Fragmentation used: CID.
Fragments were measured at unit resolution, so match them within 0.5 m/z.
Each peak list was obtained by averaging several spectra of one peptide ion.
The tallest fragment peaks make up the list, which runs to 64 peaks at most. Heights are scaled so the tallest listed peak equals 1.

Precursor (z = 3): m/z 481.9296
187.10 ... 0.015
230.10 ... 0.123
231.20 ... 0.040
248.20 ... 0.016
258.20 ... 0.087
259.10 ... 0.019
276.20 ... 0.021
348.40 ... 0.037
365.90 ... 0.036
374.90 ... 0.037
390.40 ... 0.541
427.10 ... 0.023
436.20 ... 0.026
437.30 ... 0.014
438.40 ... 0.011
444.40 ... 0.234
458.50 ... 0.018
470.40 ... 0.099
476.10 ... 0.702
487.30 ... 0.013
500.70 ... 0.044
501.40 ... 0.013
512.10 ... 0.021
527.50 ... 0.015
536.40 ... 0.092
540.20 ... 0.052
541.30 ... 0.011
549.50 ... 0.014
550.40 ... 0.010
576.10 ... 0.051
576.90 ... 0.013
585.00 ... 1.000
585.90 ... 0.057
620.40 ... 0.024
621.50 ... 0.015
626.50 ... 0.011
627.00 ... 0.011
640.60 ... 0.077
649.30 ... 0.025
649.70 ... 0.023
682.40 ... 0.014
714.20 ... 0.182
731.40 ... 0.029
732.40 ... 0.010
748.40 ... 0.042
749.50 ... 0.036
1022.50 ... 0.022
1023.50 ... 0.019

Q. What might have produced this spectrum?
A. QFPAIRPFPNEK
Estimated confidence: confident

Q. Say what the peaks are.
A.
  390.40 y3
  731.40 y6
  536.40 y9^2
  348.40 b6-18^2
  640.60 b11-18^2
  258.20 b2-18 or y2-18
  444.40 b4 or y7^2
  470.40 y4-17 or b8-18^2
  585.00 y10^2 or b10^2
  476.10 prec-18^3
  732.40 y6 M+1

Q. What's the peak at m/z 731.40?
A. The peak at m/z 731.40 belongs to y6, i.e. the last 6 residues (PFPNEK), charge 1+.

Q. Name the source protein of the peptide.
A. Saccharopine dehydrogenase [NAD(+), L-lysine-forming] (lys3, Q09694), residues 161 to 172.